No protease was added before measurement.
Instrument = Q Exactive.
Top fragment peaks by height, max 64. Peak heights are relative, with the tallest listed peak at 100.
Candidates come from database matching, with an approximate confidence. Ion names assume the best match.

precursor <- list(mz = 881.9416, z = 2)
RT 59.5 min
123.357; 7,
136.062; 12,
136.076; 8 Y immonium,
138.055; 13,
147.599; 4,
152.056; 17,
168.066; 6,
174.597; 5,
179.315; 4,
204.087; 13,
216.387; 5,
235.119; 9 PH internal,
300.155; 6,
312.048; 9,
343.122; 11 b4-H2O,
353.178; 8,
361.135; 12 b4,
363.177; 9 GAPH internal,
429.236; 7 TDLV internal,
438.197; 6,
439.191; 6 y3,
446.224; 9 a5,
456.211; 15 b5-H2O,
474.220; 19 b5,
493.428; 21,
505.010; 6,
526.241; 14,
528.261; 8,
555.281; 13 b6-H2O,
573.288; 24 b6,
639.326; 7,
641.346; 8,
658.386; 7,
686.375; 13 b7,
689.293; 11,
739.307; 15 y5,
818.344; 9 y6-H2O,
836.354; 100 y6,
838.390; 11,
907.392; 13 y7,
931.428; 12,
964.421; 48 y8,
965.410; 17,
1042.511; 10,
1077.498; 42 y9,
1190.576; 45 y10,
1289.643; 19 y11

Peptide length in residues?
16 amino acid residues.

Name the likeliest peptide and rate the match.
GSTDLVLIGAPHYYEQ
Confidence: 0.99